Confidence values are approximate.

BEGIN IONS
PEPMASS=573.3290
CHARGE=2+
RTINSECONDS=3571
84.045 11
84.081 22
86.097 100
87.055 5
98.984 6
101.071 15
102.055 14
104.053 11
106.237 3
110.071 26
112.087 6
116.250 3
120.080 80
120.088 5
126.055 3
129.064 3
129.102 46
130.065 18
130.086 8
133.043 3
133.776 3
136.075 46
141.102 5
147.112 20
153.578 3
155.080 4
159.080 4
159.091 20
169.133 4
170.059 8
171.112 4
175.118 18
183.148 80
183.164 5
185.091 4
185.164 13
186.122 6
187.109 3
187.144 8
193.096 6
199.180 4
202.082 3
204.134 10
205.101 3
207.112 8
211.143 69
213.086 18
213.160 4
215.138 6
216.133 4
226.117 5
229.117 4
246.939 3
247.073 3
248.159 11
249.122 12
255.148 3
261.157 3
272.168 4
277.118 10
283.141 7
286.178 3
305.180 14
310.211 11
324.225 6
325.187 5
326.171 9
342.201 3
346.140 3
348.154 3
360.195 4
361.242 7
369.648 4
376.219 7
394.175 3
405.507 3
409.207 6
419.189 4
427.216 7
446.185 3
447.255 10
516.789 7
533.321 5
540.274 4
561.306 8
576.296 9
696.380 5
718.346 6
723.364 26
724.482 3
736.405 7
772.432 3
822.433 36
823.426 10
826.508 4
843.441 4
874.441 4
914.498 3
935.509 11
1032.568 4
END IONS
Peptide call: LPIVFEAATGK 99%
Modifications: none; Elemental formula: C54H88N12O15; Calculated monoisotopic mass: 1144.6492 Da; Explained intensity: 58%; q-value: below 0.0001; From protein: Plastocyanin-like domain-containing protein (NITMOv2_4529, A0A0K2GIY6); Location: 657-667; Order not shown by the fragments: none
Identified fragments: 86.097 immonium L/I, 120.080 immonium F, 183.148 a2, 211.143 b2, 129.102 y1-H2O, 822.433 y8, 723.364 y7, 84.081 immonium K-NH3, 147.112 y1, 102.055 immonium E, 305.180 y3, 185.164 IV-CO internal, 249.122 FE-CO internal, 935.509 y9, 310.211 PIV internal, 84.045 immonium E-H2O, 447.255 y5, 204.134 y2, 277.118 FE internal, 576.296 y6, 130.086 y1-NH3, 376.219 y4, 516.789 y10++, 186.122 y2-H2O, 324.225 b3, 1032.568 y10, 419.189 FEAA internal, 213.160 IV internal, 348.154 FEA internal, 187.109 y2-NH3

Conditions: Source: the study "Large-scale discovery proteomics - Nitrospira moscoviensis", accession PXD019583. The sample comes from Nitrospira moscoviensis. Experimental condition: run type: fraction series; strain: M-1; genome: NZ_CP011801.1; material: cells; medium: NOB mineral salts medium with nitrite; setting: membrane bioreactor, steady state; extract: soluble protein fraction, high pH reversed-phase fractionated; fraction: high pH fraction 6. Peptides were produced with trypsin as the protease. What were the spectra measured on? Q Exactive.